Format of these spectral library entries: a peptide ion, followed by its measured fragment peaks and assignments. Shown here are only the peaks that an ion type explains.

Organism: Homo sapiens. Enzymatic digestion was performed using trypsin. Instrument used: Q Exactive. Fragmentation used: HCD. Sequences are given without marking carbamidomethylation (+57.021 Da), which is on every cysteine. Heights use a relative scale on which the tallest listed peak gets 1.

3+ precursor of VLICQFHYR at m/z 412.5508
<pre>
101.07 : 0.111 <imm Q>
110.07 : 0.797 <imm H>
120.08 : 0.243 <imm F>
133.04 : 0.227 <imm C(cam)>
175.12 : 0.383 <y1>
185.17 : 1.000 <a2>
199.18 : 0.486 <int LI-CO>
213.16 : 0.320 <b2>
227.18 : 0.083 <int LI>
246.13 : 0.070 <int IC-CO>
274.12 : 0.149 <int IC>
289.10 : 0.170 <int CQ>
338.18 : 0.314 <y2>
367.18 : 0.129 <y5-NH3++>
447.19 : 0.127 <y6-NH3++>
455.70 : 0.478 <y6++>
475.24 : 0.263 <y3>
512.25 : 0.125 <y7++>
622.31 : 0.417 <y4>
733.35 : 0.071 <y5-NH3>
750.37 : 0.406 <y5>
910.40 : 0.505 <y6>
</pre>
How sure: 99%

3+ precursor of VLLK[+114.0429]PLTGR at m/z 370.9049
<pre>
158.09 : 0.068 <y1-NH3>
175.12 : 0.136 <y1>
183.15 : 0.110 <int PL-CO>
185.17 : 0.603 <a2>
187.14 : 0.061 <int LT-CO>
197.13 : 0.037 <int LT-H2O>
199.18 : 0.074 <int LL-CO>
211.14 : 0.055 <int PL>
213.16 : 0.281 <b2>
215.11 : 0.032 <y2-NH3>
215.14 : 0.048 <int LT>
227.18 : 0.032 <int LL>
232.14 : 0.073 <y2>
263.16 : 0.032 <y5-H2O++>
272.17 : 0.095 <y5++>
312.19 : 0.026 <int PLT>
316.16 : 0.054 <y3-NH3>
326.24 : 0.027 <b3>
333.19 : 0.350 <y3>
356.23 : 0.051 <int LK[+114.0429]>
393.23 : 0.043 <y6++>
446.27 : 0.142 <y4>
469.32 : 0.090 <int LLK[+114.0429]>
525.32 : 0.069 <y5-H2O>
526.30 : 0.031 <y5-NH3>
543.33 : 1.000 <y5>
</pre>
How sure: 99%